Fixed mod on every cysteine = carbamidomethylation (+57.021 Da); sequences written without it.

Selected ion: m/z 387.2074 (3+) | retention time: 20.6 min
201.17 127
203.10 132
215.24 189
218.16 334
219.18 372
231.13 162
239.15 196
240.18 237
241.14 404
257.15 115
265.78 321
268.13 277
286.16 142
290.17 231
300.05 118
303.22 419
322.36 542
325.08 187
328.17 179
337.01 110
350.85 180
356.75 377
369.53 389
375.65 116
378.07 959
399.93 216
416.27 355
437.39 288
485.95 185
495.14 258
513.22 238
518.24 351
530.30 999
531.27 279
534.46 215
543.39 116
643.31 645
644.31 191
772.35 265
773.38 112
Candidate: GNDTEINIKR
Confidence: near certain, 99%
Formula: C47H82N16O18 | Theoretical neutral mass: 1158.5993 Da | Mass error: +0.9 ppm | Explained intensity: 40% | Protein match: Uncharacterized protein YddJ (yddJ, P96647) | Residues: 40-49 | Taxon: Bacillus subtilis | Observed mass: 1158.600 Da | Order not shown by the fragments: G1-D3, K9-R10
What each peak is: y4 at 530.30, y5 at 643.31, y5++ at 322.36, y2 at 303.22, y3 at 416.27, y4++ at 265.78, y7++ at 437.39, y4 iso1 at 531.27, y6 at 772.35, y5 iso1 at 644.31, y2-NH3 at 286.16, y6 iso1 at 773.38

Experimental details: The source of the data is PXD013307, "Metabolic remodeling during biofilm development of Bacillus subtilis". In terms of species, the sample is from Bacillus subtilis subsp. subtilis NCIB 3610 = ATCC 6051 = DSM 10. Experimental condition: strain: NCIB 3610; material: pellicle biofilm cells; time: 32 h. Digested with trypsin. Precursors were fragmented using HCD. MS2 resolution: low (0.5 m/z tolerance).